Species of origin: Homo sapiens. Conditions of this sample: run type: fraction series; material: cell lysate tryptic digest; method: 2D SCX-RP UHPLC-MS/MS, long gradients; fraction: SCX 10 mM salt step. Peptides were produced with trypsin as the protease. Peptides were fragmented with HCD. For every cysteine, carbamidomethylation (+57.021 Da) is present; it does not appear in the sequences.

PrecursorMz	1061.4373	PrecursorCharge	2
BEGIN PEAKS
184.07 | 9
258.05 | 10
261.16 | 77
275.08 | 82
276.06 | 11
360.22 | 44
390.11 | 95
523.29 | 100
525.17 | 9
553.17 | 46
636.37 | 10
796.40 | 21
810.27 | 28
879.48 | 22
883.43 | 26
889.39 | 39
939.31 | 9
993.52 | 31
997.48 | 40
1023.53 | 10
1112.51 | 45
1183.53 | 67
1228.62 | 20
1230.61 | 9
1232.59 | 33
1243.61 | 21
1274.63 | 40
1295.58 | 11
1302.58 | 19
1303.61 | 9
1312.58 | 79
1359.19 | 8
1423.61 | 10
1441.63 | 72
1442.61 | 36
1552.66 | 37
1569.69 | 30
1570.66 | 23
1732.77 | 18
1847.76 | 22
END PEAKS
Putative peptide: NCDYQQ(deam)EADNSCIYVNK, very high, 98%
Modifications: deamidation on Q6
Monoisotopic mass: 2120.8415 Da
Source protein: DNA-directed RNA polymerase II subunit RPB9 (POLR2I, P36954)
Position in protein: 41-57
Taxon: Homo sapiens
Residues whose order the peaks leave open: N1-C2, N16-K17
Matched peaks:
258.05,b2-NH3
261.16,y2
275.08,b2
276.06,CD internal
360.22,y3
390.11,b3
523.29,y4
525.17,a4
553.17,b4
636.37,y5
796.40,y6
810.27,b6
883.43,y7
939.31,b7
997.48,y8
1112.51,y9
1183.53,y10
1312.58,y11
1423.61,y12-H2O
1441.63,y12
1552.66,y13-NH3
1569.69,y13
1732.77,y14
1847.76,y15